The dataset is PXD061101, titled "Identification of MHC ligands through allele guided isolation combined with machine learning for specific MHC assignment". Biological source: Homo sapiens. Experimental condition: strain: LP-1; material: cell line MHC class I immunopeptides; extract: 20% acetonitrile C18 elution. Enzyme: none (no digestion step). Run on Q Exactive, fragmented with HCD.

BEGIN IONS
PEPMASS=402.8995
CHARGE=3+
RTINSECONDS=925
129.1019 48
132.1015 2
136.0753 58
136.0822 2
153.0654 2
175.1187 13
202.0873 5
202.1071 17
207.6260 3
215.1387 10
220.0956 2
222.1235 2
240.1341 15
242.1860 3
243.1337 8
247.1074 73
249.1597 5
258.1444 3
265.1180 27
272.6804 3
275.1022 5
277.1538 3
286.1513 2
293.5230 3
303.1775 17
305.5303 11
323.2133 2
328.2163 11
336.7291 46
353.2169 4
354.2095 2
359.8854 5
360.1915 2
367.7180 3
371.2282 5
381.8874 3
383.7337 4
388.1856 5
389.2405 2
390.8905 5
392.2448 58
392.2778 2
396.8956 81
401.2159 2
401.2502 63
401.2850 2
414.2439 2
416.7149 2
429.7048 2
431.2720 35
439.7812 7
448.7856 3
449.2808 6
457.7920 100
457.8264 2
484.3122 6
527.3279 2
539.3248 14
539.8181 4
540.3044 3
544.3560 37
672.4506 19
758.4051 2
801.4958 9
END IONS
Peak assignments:
ion	m/z
y1	175.1187
y2	303.1775
y3	431.2720
y4	544.3560
y4²⁺	272.6804
y5	672.4506
y5²⁺	336.7291
y6	801.4958
y6²⁺	401.2502
y7²⁺	457.7920
y7³⁺	305.5303
y8²⁺	539.3248
y8³⁺	359.8854
y2-NH3	286.1513
y3-NH3	414.2439
y3-NH3²⁺	207.6260
y4-NH3	527.3279
y5-NH3²⁺	328.2163
y6-H2O²⁺	392.2448
y7-H2O²⁺	448.7856
y7-NH3²⁺	449.2808
b2-H2O	275.1022
b3-H2O	388.1856
b6-H2O	758.4051
a2	265.1180
precursor-H2O³⁺	396.8956
internal-LE-CO	215.1387
internal-EK-H2O	240.1341
internal-KI	242.1860
internal-LE	243.1337
internal-YL-CO	249.1597
internal-EK	258.1444
internal-YL	277.1538
internal-LEK-H2O	353.2169
internal-LEK	371.2282
internal-LEKI	484.3122
Y immonium	136.0753
Matches:
1. EYLEKIKQR	near certain, 99%
Molecular formula: C54H91N15O16
Error: -0.1 ppm
Bonds covered: 8 of 8
Order taken from the database: none